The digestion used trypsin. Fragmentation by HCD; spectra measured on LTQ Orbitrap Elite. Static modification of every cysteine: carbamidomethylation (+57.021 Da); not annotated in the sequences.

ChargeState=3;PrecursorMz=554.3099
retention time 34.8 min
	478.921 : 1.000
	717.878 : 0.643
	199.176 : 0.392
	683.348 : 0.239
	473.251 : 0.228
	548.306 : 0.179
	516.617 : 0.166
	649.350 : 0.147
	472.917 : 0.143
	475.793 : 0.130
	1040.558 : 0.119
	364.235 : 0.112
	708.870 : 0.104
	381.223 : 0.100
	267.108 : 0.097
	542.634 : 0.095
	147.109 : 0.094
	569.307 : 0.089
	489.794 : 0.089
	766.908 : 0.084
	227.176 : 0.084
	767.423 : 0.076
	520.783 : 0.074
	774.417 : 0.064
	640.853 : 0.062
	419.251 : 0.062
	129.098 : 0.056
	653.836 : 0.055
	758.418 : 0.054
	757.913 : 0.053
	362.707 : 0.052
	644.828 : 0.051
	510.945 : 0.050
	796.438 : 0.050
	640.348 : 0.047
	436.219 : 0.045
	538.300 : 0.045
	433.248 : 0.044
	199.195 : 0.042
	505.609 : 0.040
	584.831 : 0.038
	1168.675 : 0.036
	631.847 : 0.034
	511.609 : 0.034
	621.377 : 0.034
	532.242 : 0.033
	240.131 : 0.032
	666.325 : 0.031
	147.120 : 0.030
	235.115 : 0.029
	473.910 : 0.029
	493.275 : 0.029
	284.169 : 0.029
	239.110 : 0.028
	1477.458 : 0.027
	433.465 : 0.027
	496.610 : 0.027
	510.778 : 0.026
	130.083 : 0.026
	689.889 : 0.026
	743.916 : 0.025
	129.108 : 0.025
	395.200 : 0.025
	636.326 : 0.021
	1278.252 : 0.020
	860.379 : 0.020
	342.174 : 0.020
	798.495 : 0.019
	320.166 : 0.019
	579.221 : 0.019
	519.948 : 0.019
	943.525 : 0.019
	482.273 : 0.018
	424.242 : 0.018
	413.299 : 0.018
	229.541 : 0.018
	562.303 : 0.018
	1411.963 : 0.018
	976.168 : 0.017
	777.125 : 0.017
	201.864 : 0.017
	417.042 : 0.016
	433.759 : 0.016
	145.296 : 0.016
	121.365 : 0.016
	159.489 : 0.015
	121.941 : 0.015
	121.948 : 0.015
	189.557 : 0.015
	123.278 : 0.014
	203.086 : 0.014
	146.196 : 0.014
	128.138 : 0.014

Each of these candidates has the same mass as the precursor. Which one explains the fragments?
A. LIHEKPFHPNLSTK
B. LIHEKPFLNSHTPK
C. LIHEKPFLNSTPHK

Choice C (LIHEKPFLNSTPHK).

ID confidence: 0.99
Marked peaks:
227.176 b2
284.169 y2
342.174 y6^2+
364.235 b3
381.223 y3
424.242 b7-18^2+
433.248 b7^2+
478.921 y12^3+
482.273 y4
489.794 b8^2+
493.275 b4
516.617 y13^3+
520.783 y9^2+
538.300 b9-17^2+
548.306 p-18^3+
569.307 y5
584.831 y10^2+
621.377 b5
631.847 b11-18^2+
640.348 y11-18^2+
640.853 b11^2+
649.350 y11^2+
666.325 y6-17
683.348 y6
708.870 y12-18^2+
717.878 y12^2+
757.913 b13^2+
758.418 b13^2+ 13C
774.417 y13^2+
796.438 y7
1040.558 y9